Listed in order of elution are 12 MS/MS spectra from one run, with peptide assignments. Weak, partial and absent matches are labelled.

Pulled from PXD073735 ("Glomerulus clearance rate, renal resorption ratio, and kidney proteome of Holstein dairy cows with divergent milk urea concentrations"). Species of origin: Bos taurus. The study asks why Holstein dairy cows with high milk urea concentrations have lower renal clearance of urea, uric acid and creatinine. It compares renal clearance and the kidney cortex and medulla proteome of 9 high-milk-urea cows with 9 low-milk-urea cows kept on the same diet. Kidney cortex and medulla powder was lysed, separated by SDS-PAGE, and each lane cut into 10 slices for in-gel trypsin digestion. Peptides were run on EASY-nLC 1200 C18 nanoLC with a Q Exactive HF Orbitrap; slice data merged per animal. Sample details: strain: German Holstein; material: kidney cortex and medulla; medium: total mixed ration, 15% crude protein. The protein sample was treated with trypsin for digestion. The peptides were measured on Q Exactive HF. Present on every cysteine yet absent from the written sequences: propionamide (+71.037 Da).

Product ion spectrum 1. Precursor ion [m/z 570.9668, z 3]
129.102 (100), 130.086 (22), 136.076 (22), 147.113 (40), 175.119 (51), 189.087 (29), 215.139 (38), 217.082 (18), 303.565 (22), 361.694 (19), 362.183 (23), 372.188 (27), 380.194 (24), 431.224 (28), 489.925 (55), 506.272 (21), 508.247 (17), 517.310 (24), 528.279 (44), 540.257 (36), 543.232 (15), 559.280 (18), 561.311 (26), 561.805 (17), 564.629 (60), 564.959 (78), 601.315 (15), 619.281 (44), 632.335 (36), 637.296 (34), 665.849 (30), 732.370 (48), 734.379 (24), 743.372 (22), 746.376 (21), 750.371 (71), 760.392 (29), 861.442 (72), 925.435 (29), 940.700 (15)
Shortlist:
1) ELHEQLVTQDKQNK selected as M+1 | very strong, 99%
Backbone bonds with an ion: 9 of 13
Source protein: Carnitine O-palmitoyltransferase 2, mitochondrial (CPT2, Q2KJB7)
Protein positions: 94-107
Precursor neutral mass: 1709.879 Da (M+1 peak)
Peak annotations: 129.102 is y1-H2O, 564.959 is precursor-NH3 3+, 861.442 is y7, 750.371 is b6, 564.629 is precursor-H2O 3+, 489.925 is y12 3+, 732.370 is b6-H2O, 619.281 is b5-H2O, 147.113 is y1, 215.139 is a2, 632.335 is y5, 637.296 is b5, 665.849 is y11 2+, 760.392 is y6, 431.224 is y7 2+, 372.188 is y3-NH3, 380.194 is b3, 734.379 is y12 2+, 517.310 is y4, 362.183 is b3-H2O, 130.086 is y1-NH3, 743.372 is y6-NH3, 508.247 is internal LHEQ

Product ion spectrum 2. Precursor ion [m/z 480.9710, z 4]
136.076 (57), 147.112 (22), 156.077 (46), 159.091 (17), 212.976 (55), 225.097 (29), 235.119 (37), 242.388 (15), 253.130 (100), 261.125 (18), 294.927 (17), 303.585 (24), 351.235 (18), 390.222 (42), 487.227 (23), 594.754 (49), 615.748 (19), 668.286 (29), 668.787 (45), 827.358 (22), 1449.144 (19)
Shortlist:
1) SHHGEEERPEFVAYPH | strong, 90%
Error: -0.1 ppm
Backbone bonds with an ion: 6 of 15
Source protein: Cytochrome c oxidase subunit 6A1, mitochondrial (COX6A1, P13182)
Protein positions: 61-76
Precursor neutral mass: 1919.855 Da
Peak annotations: 253.130 is y2, 136.076 is imm Y, 594.754 is b10 2+, 156.077 is y1, 668.787 is b11 2+ M+1, 235.119 is y2-H2O, 225.097 is b2, 668.286 is b11 2+, 487.227 is y4

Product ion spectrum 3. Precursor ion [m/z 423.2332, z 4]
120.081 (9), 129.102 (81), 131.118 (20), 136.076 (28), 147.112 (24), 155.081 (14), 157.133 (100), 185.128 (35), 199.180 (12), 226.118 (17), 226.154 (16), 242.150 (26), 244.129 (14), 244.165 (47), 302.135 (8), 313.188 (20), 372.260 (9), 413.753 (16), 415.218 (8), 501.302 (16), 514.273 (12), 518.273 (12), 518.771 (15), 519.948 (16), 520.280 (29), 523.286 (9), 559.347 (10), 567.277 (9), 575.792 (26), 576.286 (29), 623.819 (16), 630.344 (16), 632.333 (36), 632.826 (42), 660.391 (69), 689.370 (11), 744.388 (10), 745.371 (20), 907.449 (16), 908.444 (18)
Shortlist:
1) IQALLDKYN[Deamidated]EEKPK | moderate, 70%
2) IQALLDKYNEEKPK selected as M+1 | very weak, 15%
3) anything else | very weak, 15%
Deamidation and a 13C precursor both add about 1 Da.
Source protein: Catalase (CAT, P00432)
Protein positions: 493-506
Precursor neutral mass: 1688.904 Da
Peak annotations for the first candidate: 129.102 is y1-H2O, 244.165 is y2, 632.826 is y10 2+, 576.286 is y9 2+, 520.280 is internal LDKY, 136.076 is imm Y, 242.150 is b2, 147.112 is y1, 313.188 is b3, 745.371 is y6, 908.444 is y7, 630.344 is y5, 226.154 is y2-H2O, 501.302 is y4, 623.819 is y10-H2O 2+, 518.771 is y8 2+, 689.370 is y11 2+, 567.277 is y9-H2O 2+, 372.260 is y3

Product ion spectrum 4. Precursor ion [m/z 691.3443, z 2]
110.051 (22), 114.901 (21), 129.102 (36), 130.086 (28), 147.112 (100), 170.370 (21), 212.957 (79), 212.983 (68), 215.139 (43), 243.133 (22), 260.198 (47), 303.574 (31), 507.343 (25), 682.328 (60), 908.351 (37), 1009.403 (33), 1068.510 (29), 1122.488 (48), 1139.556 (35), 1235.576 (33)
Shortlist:
1) ELAEAQEDTILK, carrying a sodium ion in place of a proton (+21.982 Da) at an undetermined site | strong, 90%
Precursor neutral mass: 1380.674 Da
Peak annotations: 147.112 is y1, 682.328 is precursor-H2O 2+, 1122.488 is b10, 260.198 is y2, 215.139 is a2, 908.351 is b8, 129.102 is y1-H2O, 1139.556 is y10, 1235.576 is b11, 1009.403 is b9, 1068.510 is y9, 130.086 is y1-NH3, 243.133 is b2

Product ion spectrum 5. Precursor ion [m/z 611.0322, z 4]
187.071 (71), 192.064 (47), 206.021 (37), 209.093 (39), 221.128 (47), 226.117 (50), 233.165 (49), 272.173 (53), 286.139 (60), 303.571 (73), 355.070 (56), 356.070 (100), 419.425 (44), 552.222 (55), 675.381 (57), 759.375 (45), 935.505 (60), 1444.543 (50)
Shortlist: unassigned
Precursor neutral mass: 2440.100 Da

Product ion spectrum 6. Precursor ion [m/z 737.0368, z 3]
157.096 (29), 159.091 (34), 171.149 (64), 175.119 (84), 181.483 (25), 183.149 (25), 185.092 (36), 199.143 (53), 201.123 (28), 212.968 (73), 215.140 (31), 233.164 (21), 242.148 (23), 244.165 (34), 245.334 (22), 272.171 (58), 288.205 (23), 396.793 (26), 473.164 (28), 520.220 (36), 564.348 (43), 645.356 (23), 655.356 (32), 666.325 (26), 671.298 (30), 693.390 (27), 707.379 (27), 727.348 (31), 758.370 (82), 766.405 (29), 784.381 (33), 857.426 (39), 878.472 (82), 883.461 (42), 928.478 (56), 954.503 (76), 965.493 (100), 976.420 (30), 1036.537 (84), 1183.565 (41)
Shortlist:
1) VVNDDQILQM[Oxidation]ASGQEYLLR selected as M+1 | very strong, 99%
Backbone bonds with an ion: 11 of 18
Source protein: Cytochrome P450 family 8 subfamily B member 1 (A0AAA9S6M8)
Protein positions: 357-375
Precursor neutral mass: 2208.089 Da (M+1 peak)
Peak annotations: 965.493 is y8, 1036.537 is y9, 175.119 is y1, 878.472 is y7, 171.149 is a2, 199.143 is b2, 564.348 is y4, 1183.565 is y10, 784.381 is b7, 671.298 is b6, 473.164 is internal NDDQ, 693.390 is y5, 288.205 is y2

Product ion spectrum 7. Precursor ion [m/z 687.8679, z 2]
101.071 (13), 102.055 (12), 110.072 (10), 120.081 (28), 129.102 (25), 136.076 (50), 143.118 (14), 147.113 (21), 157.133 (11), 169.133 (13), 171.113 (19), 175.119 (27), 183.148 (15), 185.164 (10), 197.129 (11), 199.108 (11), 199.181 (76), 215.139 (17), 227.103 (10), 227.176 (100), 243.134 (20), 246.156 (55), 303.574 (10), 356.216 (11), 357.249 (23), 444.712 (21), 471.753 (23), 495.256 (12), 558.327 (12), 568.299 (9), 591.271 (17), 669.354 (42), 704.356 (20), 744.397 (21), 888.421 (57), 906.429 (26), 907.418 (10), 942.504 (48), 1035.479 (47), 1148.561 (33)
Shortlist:
1) ILIEW[Oxidation]LETDAR | strong, 90%
Error: +1.6 ppm
Backbone bonds with an ion: 7 of 10
Source protein: Epoxide hydrolase 2 (EPHX2, F6QS88)
Protein positions: 563-573
Precursor neutral mass: 1373.721 Da
Peak annotations: 227.176 is b2, 199.181 is a2, 888.421 is y7-H2O, 246.156 is y2, 1035.479 is y8, 1148.561 is y9, 175.119 is y1, 906.429 is y7, 444.712 is y7-H2O 2+, 704.356 is y6, 243.134 is internal IE, 215.139 is internal IE-CO, 591.271 is y5, 102.055 is imm E, 356.216 is internal LIE

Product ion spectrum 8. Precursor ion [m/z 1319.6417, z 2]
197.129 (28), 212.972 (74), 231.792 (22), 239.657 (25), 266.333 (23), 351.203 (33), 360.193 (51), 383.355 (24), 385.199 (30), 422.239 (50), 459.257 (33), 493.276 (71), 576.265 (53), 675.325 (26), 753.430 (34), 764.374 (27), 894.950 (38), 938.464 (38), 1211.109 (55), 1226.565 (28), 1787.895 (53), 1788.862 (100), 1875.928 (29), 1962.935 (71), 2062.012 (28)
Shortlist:
1) DTPVYVSSPTWENHN[Deamidated]GVFIAAGFK selected as M+1 | moderate, 70%
2) DTPVYVSSPTWEN[Deamidated]HNGVFIAAGFK selected as M+1 | very weak, 20%
Source protein: Aspartate aminotransferase, cytoplasmic (GOT1, P33097)
Protein positions: 131-154
Precursor neutral mass: 2637.269 Da (M+1 peak)
Peak annotations for the first candidate: 1788.862 is y16, 1962.935 is y18, 493.276 is y5, 1211.109 is y22 2+, 576.265 is b5, 360.193 is internal PVY, 422.239 is y4, 894.950 is y16 2+, 938.464 is y17 2+, 753.430 is y7, 351.203 is y3, 459.257 is internal PVYV, 1875.928 is y17, 2062.012 is y19, 197.129 is internal PV, 675.325 is b6

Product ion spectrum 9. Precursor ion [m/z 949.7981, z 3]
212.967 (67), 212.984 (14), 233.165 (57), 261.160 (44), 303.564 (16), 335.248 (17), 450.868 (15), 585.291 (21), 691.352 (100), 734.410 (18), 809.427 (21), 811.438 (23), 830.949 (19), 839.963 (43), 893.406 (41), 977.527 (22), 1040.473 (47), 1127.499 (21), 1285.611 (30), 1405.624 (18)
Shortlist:
1) FIIDNTKGQM[Oxidation]LGLGNTSFSDPFTGGGR selected as M+1 | weak, 55%
2) anything else | weak, 45%
Precursor neutral mass: 2846.372 Da (M+1 peak)
Peak annotations: 691.352 is y7, 233.165 is a2, 1040.473 is y10, 261.160 is b2, 893.406 is y9, 1127.499 is y11, 585.291 is b5-H2O

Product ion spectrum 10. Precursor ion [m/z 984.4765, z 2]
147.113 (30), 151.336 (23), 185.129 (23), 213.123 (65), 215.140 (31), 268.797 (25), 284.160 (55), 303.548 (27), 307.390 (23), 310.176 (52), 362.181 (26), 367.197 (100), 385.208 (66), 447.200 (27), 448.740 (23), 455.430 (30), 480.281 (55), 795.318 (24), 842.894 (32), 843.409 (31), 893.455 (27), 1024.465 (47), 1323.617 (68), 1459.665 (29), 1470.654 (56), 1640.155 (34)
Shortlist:
1) [Formyl]-AIATLM[Oxidation]SDEVFHDIAYK | strong, 90%
Error: +1.9 ppm
Backbone bonds with an ion: 8 of 16
Source protein: Electrogenic sodium bicarbonate cotransporter 1 (SLC4A4, Q9GL77)
Protein positions: 343-359
Precursor neutral mass: 1966.938 Da
Peak annotations: 367.197 is b4-H2O, 1323.617 is y11, 385.208 is b4, 213.123 is b2, 1470.654 is y12, 284.160 is b3, 480.281 is b5-H2O, 310.176 is y2, 842.894 is y14 2+, 215.140 is internal TL, 147.113 is y1, 893.455 is y7, 185.129 is a2

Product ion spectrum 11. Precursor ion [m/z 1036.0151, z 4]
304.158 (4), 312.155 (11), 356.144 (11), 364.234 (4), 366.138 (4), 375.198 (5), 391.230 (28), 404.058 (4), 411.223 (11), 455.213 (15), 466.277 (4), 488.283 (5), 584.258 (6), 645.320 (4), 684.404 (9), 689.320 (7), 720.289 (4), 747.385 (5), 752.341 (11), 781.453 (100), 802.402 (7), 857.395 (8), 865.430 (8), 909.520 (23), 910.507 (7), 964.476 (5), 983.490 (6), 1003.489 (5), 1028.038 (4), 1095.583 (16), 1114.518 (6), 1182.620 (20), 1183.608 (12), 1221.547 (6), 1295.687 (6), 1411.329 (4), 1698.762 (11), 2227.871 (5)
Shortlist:
1) EISVPEEVPTGFPQNLQSEGTTSTSTQLSWQPPVLAER selected as M+1 | weak, 50%
2) EISVPEEVPTGFPQN[Deamidated]LQSEGTTSTSTQLSWQPPVLAER | very weak, 5%
3) anything else | weak, 45%
Deamidation and a 13C precursor both add about 1 Da.
Precursor neutral mass: 4140.031 Da (M+1 peak)
Peak annotations for the first candidate: 781.453 is y7, 391.230 is y7 2+, 909.520 is y8, 1182.620 is y10, 1095.583 is y9, 455.213 is internal VPEE, 312.155 is b3-H2O, 356.144 is internal PEE, 411.223 is b4-H2O, 684.404 is y6, 865.430 is b8-H2O, 1295.687 is y11, 375.198 is y3, 488.283 is y4, 304.158 is y2

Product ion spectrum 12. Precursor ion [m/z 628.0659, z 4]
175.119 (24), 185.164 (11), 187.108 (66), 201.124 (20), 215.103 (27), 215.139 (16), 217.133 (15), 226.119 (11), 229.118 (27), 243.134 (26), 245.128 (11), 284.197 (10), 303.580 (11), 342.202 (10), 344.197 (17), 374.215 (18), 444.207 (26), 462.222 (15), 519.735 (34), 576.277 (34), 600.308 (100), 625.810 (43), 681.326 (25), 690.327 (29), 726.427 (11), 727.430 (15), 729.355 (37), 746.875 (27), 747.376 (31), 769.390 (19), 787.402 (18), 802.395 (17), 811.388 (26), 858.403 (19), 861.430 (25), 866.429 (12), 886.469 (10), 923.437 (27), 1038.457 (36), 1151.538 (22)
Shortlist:
1) DVQTPFVVELEVLDGHEPEAQR selected as M+2 | very strong, 99%
Backbone bonds with an ion: 14 of 21
Source protein: Acyl-CoA thioesterase 4 (DNAL1, F1MS49)
Protein positions: 97-118
Precursor neutral mass: 2508.234 Da (M+2 peak)
Peak annotations: 600.308 is y5, 187.108 is a2, 625.810 is y11 2+, 729.355 is y6, 1038.457 is y9, 519.735 is y9 2+, 576.277 is y10 2+, 747.376 is y13 2+ M+1, 690.327 is y12 2+, 923.437 is y8, 229.118 is internal VE, 215.103 is b2, 746.875 is y13 2+, 444.207 is b4, 811.388 is y14 2+, 243.134 is internal EL, 681.326 is y12-H2O 2+, 175.119 is y1, 1151.538 is y10, 201.124 is internal VE-CO, 769.390 is b7-H2O, 787.402 is b7, 374.215 is y3, 344.197 is internal PFV, 802.395 is y14-H2O 2+, 215.139 is internal EL-CO, 462.222 is y8 2+, 217.133 is internal PF-CO, 245.128 is internal PF, 342.202 is internal VEL, 886.469 is b8